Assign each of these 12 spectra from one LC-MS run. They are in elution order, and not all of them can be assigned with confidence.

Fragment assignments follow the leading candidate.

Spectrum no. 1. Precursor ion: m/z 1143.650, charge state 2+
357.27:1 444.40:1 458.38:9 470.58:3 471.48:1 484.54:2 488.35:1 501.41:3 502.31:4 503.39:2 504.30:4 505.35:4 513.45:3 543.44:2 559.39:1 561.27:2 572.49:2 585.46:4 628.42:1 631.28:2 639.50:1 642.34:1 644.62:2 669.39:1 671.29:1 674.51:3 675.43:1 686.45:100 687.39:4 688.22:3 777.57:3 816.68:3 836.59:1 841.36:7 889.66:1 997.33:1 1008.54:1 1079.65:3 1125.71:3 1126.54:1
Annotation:
458.38  y4+
Match: TLAGVRAGYAEGLVGRAADVVLK, long shot, 30%

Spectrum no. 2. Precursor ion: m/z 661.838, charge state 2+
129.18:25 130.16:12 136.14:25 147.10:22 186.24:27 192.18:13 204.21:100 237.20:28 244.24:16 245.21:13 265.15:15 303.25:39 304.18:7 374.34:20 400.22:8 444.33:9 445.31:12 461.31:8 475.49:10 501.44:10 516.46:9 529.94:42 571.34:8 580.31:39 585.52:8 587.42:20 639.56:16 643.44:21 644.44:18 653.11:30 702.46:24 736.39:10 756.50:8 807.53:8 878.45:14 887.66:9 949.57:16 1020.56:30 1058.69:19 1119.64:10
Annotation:
147.10  y1+ +K
204.21  y2+ +G
303.25  y3+ +V
374.34  y4+ +A
445.31  y5+ +A
516.46  y6+ +A
587.42  y7+ +A
702.46  y8+ +D
887.66  y9+ +K[+57.0215]
444.33  y9++
501.44  y10++ +N
1058.69  y11+ +G
529.94  y11++
580.31  y12++ +T
265.15  b2+ +YT
736.39  b6+
807.53  b7+ +A
878.45  b8+ +A
949.57  b9+ +A
475.49  b9++
1020.56  b10+ +A
1119.64  b11+ +V
129.18  y1-H2O+
186.24  y2-H2O+
571.34  y12-H2O++
237.20  a2+
653.11  prec-H2O++
Match: YTGNK[+57.0215]DAAAAVGK, very likely, 90%
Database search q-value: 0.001
Residues whose order the peaks leave open: none

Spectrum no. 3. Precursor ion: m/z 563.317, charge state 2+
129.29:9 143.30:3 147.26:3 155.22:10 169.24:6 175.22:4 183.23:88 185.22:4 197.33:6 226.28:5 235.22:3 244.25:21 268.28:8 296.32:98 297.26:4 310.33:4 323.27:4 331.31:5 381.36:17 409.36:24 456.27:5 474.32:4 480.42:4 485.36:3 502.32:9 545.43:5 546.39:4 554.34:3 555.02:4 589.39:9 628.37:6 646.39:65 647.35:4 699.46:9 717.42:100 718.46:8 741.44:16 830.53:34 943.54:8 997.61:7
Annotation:
147.26  y1+ +K
244.25  y2+ +P
331.31  y3+ +S
502.32  y6+ +GGG
589.39  y7+ +S
646.39  y8+ +G
717.42  y9+ +A
830.53  y10+ +I
943.54  y11+ +L
183.23  b2+ +[+26.0157]-VG
296.32  b3+ +L
409.36  b4+ +I
480.42  b5+ +A
129.29  y1-H2O+
226.28  y2-H2O+
485.36  y6-NH3+
628.37  y8-H2O+
699.46  y9-H2O+
155.22  a2+
268.28  a3+
381.36  a4+
647.35  y8+ 13C
718.46  y9+ 13C
Match: [+26.0157]-VGLIAGSGGGSPK, very likely, 90%
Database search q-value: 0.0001
Residues whose order the peaks leave open: V1-G2

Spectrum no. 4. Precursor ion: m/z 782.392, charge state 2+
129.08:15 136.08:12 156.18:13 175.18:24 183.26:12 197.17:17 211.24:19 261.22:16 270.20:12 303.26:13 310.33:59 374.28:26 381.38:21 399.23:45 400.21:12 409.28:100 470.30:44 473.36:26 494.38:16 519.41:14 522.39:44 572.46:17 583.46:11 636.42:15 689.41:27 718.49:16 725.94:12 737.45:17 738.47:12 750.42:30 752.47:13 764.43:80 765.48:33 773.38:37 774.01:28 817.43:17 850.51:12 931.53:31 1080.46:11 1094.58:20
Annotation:
175.18  y1+ +R
303.26  y2+ +K
519.41  y4+ +SE
689.41  y6+ +GL
817.43  y7+ +Q
409.28  y7++
931.53  y8+ +N
1094.58  y9+ +Y
583.46  y10++ +A
197.17  b2+ +[+26.0157]-IG
399.23  b4+ +SD
470.30  b5+ +A
773.38  prec-H2O++
136.08  immonium Y
400.21  b4+ 13C
Match: [+26.0157]-IGSDAYNQGLSEKR, very likely, 85%
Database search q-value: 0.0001
Residues whose order the peaks leave open: I1-G2, S3-D4, G9-L10, S11-E12

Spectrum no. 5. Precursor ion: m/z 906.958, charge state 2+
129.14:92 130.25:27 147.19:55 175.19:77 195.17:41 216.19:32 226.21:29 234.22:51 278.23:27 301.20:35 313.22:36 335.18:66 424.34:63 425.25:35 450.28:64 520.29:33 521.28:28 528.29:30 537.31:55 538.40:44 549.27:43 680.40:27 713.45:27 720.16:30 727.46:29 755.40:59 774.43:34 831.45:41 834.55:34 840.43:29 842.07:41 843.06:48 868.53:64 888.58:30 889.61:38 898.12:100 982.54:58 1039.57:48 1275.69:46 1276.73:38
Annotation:
147.19  y1+ +K
234.22  y2+ +S
335.18  y3+ +T
450.28  y4+ +D
549.27  y5+ +V
774.43  y7+ +PQ
831.45  y8+ +G
755.40  b6+
868.53  b7+ +L
982.54  b8+ +N
1039.57  b9+ +G
520.29  b9++
129.14  y1-H2O+
537.31  b4-H2O+
727.46  a6+
840.43  a7+
898.12  prec-H2O++
Match: [+26.0157]-RENESLLNGPQVDTSK, toss-up, 60%

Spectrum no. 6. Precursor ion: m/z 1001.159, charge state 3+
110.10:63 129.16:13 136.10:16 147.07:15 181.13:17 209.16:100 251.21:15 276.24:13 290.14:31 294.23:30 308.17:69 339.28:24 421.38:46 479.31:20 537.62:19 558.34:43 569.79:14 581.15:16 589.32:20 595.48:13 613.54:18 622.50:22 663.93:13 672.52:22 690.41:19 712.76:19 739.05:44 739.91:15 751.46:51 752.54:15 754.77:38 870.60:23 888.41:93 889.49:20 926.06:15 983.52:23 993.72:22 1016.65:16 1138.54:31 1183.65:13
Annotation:
147.07  y1+ +K
294.23  y2+ +F
479.31  y4+ +GQ
751.46  y7+ +SGQ
888.41  y8+ +H
1138.54  y10+ +HI
569.79  y10++
690.41  y12++ +LQ
739.05  y13++ +P
993.72  y18++
209.16  b2+ +HA
308.17  b3+ +V
421.38  b4+ +I
558.34  b5+ +H
672.52  b6+ +N
1016.65  b9+ +QTN[+0.9840]
537.62  b10++ +G
712.76  b13++ +STY
129.16  y1-H2O+
276.24  y2-H2O+
589.32  y5-H2O+
983.52  y9-H2O+
290.14  b3-H2O+
181.13  a2+
581.15  y15+++ or b11++
110.10  immonium H
136.10  immonium Y
752.54  y7+ 13C
889.49  y8+ 13C
Match: HAVIHNQTN[+0.9840]GSTYTPLQHIHSGQGQFK, very likely, 90%
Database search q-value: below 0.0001
Residues whose order the peaks leave open: H1-A2, Q7-N9, S11-Y13, L16-Q17, H18-I19, S21-Q23, G24-Q25

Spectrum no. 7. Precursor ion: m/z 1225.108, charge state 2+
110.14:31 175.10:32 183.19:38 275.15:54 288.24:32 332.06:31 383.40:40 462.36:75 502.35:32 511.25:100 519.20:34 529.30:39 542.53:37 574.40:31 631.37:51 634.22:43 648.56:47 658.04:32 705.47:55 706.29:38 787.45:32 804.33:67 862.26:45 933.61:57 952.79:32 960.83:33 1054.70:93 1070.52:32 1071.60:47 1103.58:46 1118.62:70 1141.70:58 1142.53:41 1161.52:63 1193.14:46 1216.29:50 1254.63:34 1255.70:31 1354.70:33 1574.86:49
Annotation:
275.15  y2+ +QK
648.56  y5+ +HHV
705.47  y6+ +G
804.33  y7+ +V
933.61  y8+ +E
1070.52  y9+ +H
1141.70  y10+ +A
1254.63  y11+ +I
960.83  y17++
529.30  b6+
511.25  y4+ or b6-H2O+
110.14  immonium H
1142.53  y10+ 13C
1255.70  y11+ 13C
Match: LGADGDFAQGYVIAHEVGHHVQK at M+1, near certain, 99%
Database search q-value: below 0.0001
Residues whose order the peaks leave open: L1-D6, F7-V12, H19-V21, Q22-K23

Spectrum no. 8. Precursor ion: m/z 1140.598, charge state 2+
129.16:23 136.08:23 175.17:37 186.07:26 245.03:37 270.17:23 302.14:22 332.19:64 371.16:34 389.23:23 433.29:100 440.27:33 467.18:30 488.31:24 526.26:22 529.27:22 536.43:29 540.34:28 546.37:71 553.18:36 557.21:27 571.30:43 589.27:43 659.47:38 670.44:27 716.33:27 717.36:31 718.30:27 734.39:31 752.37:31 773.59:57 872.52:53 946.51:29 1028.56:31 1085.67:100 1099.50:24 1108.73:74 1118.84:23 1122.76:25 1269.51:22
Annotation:
332.19  y2+ +K[+57.0215]K
433.29  y3+ +T
546.37  y4+ +I
659.47  y5+ +I
773.59  y6+ +N
872.52  y7+ +V
1028.56  y9+ +GV
1085.67  y10+ +G
946.51  y18++
302.14  b3+ +GPM[+15.9949]
389.23  b4+ +S
589.27  b6+ +SL
752.37  b7+ +Y
129.16  y1-H2O+
529.27  y4-NH3+
371.16  b4-H2O+
571.30  b6-H2O+
734.39  b7-H2O+
136.08  immonium Y
Match: GPM[+15.9949]SSLYGSDALGGVVNIITK[+57.0215]K, likely, 70%

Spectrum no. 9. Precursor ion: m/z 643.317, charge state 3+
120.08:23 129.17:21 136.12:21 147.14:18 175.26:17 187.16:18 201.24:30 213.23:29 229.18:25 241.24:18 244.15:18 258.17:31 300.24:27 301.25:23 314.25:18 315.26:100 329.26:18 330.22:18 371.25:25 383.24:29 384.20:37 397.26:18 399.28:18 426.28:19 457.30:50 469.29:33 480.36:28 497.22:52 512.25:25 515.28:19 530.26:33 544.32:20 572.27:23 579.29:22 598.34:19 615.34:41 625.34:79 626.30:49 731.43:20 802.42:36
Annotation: none made
Match: unidentified

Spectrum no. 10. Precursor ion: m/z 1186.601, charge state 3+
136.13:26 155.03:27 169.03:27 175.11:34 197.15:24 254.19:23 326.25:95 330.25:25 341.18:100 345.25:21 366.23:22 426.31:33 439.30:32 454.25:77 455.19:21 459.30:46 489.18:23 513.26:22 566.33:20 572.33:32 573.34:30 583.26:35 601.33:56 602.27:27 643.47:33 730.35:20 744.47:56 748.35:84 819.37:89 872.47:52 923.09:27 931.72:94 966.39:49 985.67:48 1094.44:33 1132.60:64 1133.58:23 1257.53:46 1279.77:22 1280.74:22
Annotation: none made
Match: not identified

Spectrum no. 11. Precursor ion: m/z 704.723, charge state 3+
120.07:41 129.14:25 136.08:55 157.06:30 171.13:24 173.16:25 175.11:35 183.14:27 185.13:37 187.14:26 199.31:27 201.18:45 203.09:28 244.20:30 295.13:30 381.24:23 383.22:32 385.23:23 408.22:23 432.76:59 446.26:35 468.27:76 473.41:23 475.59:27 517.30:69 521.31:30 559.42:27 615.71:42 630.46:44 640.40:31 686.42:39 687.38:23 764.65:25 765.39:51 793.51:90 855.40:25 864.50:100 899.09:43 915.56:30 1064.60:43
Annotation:
175.11  y1+ +R
446.26  y4+ +SIA
517.30  y5+ +A
630.46  y6+ +I
793.51  y7+ +Y
1064.60  y10+ +SLA
295.13  b2+ +YM
408.22  b3+ +I
521.31  b4+ +L
765.39  b6+ +PM[+15.9949]
157.06  y1-H2O+
559.42  b10-H2O++
432.76  y8++ or b7++
864.50  y8+ or b7+
136.08  immonium Y
Match: YMILPM[+15.9949]VALSLAYIASIAR, very likely, 90%
Residues whose order the peaks leave open: Y1-M2, P5-M6, V7-L9, S10-A12, S16-A18

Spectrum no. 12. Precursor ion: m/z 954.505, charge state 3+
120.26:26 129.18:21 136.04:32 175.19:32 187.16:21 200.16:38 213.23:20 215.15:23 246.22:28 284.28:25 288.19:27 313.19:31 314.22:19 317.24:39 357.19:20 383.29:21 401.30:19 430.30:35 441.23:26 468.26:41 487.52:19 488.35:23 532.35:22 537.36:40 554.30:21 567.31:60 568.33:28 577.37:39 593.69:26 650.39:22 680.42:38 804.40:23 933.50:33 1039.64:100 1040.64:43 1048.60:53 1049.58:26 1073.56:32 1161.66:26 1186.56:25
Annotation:
175.19  y1+ +R
246.22  y2+ +A
317.24  y3+ +A
430.30  y4+ +L
577.37  y5+ +F
804.40  y7+ +NL
933.50  y8+ +E
1048.60  y9+ +D
1161.66  y10+ +L
488.35  b8++
383.29  b3-NH3+
129.18  a1+
120.26  immonium F
1049.58  y9+ 13C
Match: [+43.0058]-LKDM[+15.9949]ALEDVLIITGELDENLFLAAR, long shot, 30%

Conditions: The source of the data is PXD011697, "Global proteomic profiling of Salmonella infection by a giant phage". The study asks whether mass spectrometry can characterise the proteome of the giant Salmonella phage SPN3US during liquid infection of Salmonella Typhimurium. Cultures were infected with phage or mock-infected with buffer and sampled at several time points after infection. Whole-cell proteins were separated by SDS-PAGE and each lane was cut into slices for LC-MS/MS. Recorded for this sample: organism: Salmonella enterica serovar Typhimurium; material: cells; medium: M9CA medium with glucose. enzyme=trypsin. The spectra were recorded on Orbitrap Fusion Lumos. Fragments were measured at unit resolution, so match them within 0.5 m/z.